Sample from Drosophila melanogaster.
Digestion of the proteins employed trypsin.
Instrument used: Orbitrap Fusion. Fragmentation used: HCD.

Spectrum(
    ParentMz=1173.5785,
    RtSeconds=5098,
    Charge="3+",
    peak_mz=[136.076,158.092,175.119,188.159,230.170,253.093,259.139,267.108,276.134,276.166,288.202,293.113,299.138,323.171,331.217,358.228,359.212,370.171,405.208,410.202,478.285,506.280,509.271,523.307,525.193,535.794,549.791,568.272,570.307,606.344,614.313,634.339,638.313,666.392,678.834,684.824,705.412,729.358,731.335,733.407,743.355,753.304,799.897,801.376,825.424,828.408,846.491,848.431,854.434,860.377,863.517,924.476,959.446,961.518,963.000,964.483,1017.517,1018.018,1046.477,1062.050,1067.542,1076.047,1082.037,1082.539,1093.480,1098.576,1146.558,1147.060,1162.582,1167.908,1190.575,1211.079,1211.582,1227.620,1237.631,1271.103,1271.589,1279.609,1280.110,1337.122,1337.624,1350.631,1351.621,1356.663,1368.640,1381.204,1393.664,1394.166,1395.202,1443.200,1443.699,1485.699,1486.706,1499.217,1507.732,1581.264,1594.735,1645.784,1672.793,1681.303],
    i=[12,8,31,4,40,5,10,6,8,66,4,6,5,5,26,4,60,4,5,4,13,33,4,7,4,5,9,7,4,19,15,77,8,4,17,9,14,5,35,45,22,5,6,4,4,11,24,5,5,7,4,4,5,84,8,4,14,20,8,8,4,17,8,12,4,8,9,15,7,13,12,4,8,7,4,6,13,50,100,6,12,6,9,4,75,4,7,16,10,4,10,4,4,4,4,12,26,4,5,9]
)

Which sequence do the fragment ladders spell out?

A precursor at m/z 1173.5785 with charge 3+ means a neutral mass of 3517.714 Da.

The y series is read from the C-terminus and starts from water plus a proton (19.018):
y1 175.119: +156.101 = R
y2 276.166: +101.047 = T
y3 405.208: +129.042 = E
y4 568.272: +163.064 = Y
y5 731.335: +163.063 = Y
y6 860.377: +129.042 = E
y7 959.446: +99.069 = V
y8 1046.477: +87.031 = S
y10 1271.589: +225.112 = perhaps P + Q (order unknown)
y11 1368.640: +97.051 = P
y13 1594.735: +226.095 = perhaps E + P (order unknown)
From the final y ion to the full peptide (MH+): 1923.99 = a stretch of undetermined residues

In the b series, reading runs from the N-terminus and begins at a proton (1.007):
b1 359.212: +358.205 = E with the terminal +229.16
b2 506.280: +147.068 = F
b3 634.339: +128.059 = Q
b4 733.407: +99.068 = V
b5 846.491: +113.084 = L/I
b6 961.518: +115.027 = D
b7 1098.576: +137.058 = H
b8 1227.620: +129.044 = E
b9 1356.663: +129.043 = E
b10 1485.699: +129.036 = E

b 1485.699 plus y 1594.735 differs from the neutral mass plus two protons by 439.29 = a stretch of undetermined residues

Combined: (tmt)-EFQVLDHEEE[gap 439.29][gap 226.095]P[gap 225.112]SVEYYETR. These steps give only the mass of each gap. Read L as L or I.

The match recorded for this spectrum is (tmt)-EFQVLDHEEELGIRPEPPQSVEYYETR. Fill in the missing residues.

- LGIR: calculated 439.291, observed 439.29
- PE: calculated 226.095, observed 226.095
- PQ: calculated 225.111, observed 225.112
The peptide's calculated mass is 3517.720 Da.

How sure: 99%
Fragment assignments: immonium Y at 136.08; y1-NH3+ at 158.09; y1+ at 175.12; tag ion at 230.17; int(DH) at 253.09; y2-NH3+ at 259.14; int(HE) at 267.11; int(FQ) at 276.13; y2+ at 276.17; int(EY) at 293.11; int(PPQ) at 323.17; a1+ at 331.22; b1+ at 359.21; y3+ at 405.21; int(PPQS) at 410.20; a2+ at 478.29; b2+ at 506.28; int(PPQSV) at 509.27; int(HEEE) at 525.19; b7++ at 549.79; y4+ at 568.27; a3+ at 606.34; b8++ at 614.31; b3+ at 634.34; int(PPQSVE) at 638.31; b9++ at 678.83; y11++ at 684.82; a4+ at 705.41; y5+ at 731.34; b4+ at 733.41; b10++ at 743.36; b11++ at 799.90; b12++ at 828.41; b5+ at 846.49; y6+ at 860.38; y7+ at 959.45; b6+ at 961.52; b14++ at 963.00; y17++ at 1017.52; y17++ M+1 at 1018.02; y8+ at 1046.48; b16-NH3++ at 1067.54; b16++ at 1076.05; y18++ at 1082.04; y18++ M+1 at 1082.54; b7+ at 1098.58; y19++ at 1146.56; y19++ M+1 at 1147.06; precursor-NH3+++ at 1167.91; y20++ at 1211.08; y20++ M+1 at 1211.58; b8+ at 1227.62; y21-NH3++ at 1271.10; y10+ at 1271.59; y21++ at 1279.61; y21++ M+1 at 1280.11; y22++ at 1337.12; y22++ M+1 at 1337.62; y11-H2O+ at 1350.63; y11-NH3+ at 1351.62; b9+ at 1356.66; y11+ at 1368.64; y23++ at 1393.66; y23++ M+1 at 1394.17; y24++ at 1443.20; y24++ M+1 at 1443.70; b10+ at 1485.70; b10+ M+1 at 1486.71; y13+ at 1594.74